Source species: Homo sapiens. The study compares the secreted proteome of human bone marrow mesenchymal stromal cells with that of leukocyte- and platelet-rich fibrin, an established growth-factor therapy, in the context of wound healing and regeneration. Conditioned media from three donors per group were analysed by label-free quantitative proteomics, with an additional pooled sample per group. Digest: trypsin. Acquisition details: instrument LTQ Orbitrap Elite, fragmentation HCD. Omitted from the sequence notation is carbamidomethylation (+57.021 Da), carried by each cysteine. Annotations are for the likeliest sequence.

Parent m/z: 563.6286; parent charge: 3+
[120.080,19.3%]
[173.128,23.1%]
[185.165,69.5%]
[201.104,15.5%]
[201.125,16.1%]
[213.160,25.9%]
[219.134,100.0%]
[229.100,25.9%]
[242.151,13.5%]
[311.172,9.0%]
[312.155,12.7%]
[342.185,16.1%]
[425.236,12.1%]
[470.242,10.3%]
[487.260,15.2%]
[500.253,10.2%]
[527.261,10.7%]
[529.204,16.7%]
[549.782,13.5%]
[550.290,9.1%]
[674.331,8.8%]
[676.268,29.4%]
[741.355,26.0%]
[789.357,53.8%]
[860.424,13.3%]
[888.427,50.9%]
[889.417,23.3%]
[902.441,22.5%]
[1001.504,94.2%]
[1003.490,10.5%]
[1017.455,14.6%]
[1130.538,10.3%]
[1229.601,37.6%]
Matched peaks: imm(F) 120.080 | a2 185.165 | internal PM-CO 201.104 | y2-H2O 201.125 | b2 213.160 | y2 219.134 | internal PM 229.100 | internal LQ 242.151 | internal LPM 342.185 | internal PMLQ 470.242 | internal EHFL 527.261 | internal DFEH 529.204 | b9++ 549.782 | b6 741.355 | a7 860.424 | b7 888.427 | b8 1001.504 | b10 1229.601
Match: VLDFEHFLPMLQTV
Posterior probability: 99%
PTMs: none | Calculated mass: 1687.8644 Da | Mass error: -0.2 ppm | Bond coverage: 7 of 13 | Source protein: Myosin light polypeptide 6 (MYL6, P60660) | Position in protein: 64-77 | Organism: Homo sapiens | Neutral mass: 1687.864 Da | Peptide ends: one end was not made by the enzyme